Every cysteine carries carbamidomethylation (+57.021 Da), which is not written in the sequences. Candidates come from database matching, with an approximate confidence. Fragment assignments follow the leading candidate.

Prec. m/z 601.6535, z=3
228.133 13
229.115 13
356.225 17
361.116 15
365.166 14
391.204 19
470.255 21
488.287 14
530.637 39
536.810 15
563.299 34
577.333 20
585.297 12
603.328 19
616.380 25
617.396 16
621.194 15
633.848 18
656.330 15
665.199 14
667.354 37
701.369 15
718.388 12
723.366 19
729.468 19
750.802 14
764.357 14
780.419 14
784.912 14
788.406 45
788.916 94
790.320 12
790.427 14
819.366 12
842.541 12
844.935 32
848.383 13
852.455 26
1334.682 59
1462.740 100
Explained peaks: b(2) 228.133 | int. MND 361.116 | b(4) 470.255 | y(5) 616.380 | y(11)²⁺ 667.354 | y(12)-NH3²⁺ 723.366 | y(6) 729.468 | y(13)²⁺ 788.406 | y(7) 842.541 | y(14)²⁺ 852.455 | y(12) 1462.740
Top candidate: VQIEMMNDILNQVKK 0.99
Elemental formula: C77H135N21O24S2 | Calculated monoisotopic mass: 1801.9430 Da | Matched intensity: 35% | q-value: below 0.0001 | Observed mass: 1801.939 Da | Order not fixed by the main ion series: M5-D8, N11-K15

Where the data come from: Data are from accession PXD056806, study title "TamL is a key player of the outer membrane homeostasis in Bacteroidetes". Sample species: Flavobacterium johnsoniae. Protease: trypsin. Measured on timsTOF Pro.